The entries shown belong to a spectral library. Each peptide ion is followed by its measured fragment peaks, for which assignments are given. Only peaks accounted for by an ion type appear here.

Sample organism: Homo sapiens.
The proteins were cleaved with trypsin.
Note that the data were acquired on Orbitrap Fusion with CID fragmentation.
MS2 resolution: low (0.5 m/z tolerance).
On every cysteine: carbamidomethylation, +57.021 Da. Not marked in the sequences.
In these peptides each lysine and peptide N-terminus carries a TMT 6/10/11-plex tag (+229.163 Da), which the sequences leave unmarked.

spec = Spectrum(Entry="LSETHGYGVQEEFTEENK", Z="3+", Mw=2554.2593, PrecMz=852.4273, m_z=[376.40, 427.92, 490.39, 509.38, 537.91, 559.37, 587.57, 619.39, 651.54, 716.05, 748.36, 780.55, 797.30, 960.00, 969.04, 996.64, 1033.38, 1090.49, 1173.41, 1254.40, 1382.56], rel=[160, 149, 209, 145, 400, 116, 298, 328, 358, 489, 289, 999, 328, 164, 318, 485, 601, 186, 169, 185, 113], label=["y1", "b6++", "y2", "b7++", "b8++", "b3", "b9++", "y3", "b10++", "b11++", "y4", "b12++", "b5", "b15-H2O++", "b15++", "y6", "b16++", "b17++", "b9", "y8", "y9"])
Assignment confidence: 99%

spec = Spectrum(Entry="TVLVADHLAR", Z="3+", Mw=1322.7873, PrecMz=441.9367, m_z=[248.85, 306.14, 341.78, 359.25, 436.19, 496.24, 543.42, 544.46, 611.30, 642.38, 643.46, 682.33], rel=[337, 163, 230, 274, 999, 140, 480, 150, 235, 242, 95, 421], label=["y4++", "y5++", "y6++", "y3", "precursor-H2O+++", "y4", "b3", "b3 13C", "y5", "b4", "b4 13C", "y6"])
Assignment confidence: 99%

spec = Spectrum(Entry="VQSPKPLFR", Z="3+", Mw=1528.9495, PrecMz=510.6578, m_z=[175.14, 301.28, 329.31, 457.38, 494.05, 500.03, 504.74, 532.33, 533.24, 544.31, 601.48, 605.07, 678.86], rel=[92, 51, 88, 95, 181, 999, 188, 90, 30, 84, 288, 466, 633], label=["y1", "a1", "b1", "b2", "y6++", "b5++", "precursor-H2O+++", "y4", "y4 13C", "b3", "y8++", "b7++", "b8++"])
Assignment confidence: 99%